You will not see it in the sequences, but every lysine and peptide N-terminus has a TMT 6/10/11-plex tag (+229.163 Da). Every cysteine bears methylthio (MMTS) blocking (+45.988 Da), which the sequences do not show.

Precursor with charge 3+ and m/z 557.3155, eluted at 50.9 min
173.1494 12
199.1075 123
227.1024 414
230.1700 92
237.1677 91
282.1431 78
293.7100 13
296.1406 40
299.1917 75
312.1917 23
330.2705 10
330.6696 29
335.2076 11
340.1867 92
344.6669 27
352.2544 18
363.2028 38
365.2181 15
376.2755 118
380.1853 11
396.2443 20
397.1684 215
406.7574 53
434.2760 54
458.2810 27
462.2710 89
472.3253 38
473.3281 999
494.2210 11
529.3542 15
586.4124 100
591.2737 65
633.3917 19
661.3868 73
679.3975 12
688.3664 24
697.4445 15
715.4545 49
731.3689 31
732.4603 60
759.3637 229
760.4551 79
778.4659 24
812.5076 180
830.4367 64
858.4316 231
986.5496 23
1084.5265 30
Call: S[Phospho]PPPAVPEIPK
Confidence: very strong, 99%
PTMs: phosphorylation on S1 | Elemental formula: C69[13C]8H127N14[15N]2O22P | Monoisotopic mass: 1668.9258 Da | Mass error: -0.6 ppm | Share of listed intensity explained: 85% | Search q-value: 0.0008 | Protein's organism: Mus musculus | Precursor neutral mass: 1668.925 Da | Stretches of unproven order: P4-A5
Peak annotations: int(PE-CO) 199.11 | int(PE) 227.10 | cleaved tag 230.17 | y2++ 237.17 | y3++ 293.71 | int(PEI) 340.19 | int(PPPA) 363.20 | int(PPAV) 365.22 | y1 376.28 | b2-H3PO4 396.24 | b1 397.17 | y5++ 406.76 | int(PPPAV) 462.27 | y2 473.33 | b2 494.22 | y3 586.41 | b3 591.27 | b5-H3PO4 661.39 | y4-H2O 697.44 | y4 715.45 | a5 731.37 | b5 759.36 | b6-H3PO4 760.46 | y5 812.51 | a6 830.44 | b6 858.43 | b8-H3PO4 986.55 | b8 1084.53

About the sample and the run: Source species: Mus musculus. Experimental condition: strain: C57BL/6J; material: quadriceps muscle; extract: TiO2 phosphopeptide enrichment (acetyl-lysine flow-through); sex: female; mixed groups: young, aged, aged + Corylin, pooled reference. For digestion, trypsin was used. Tandem mass spectra were obtained on Orbitrap Fusion Lumos.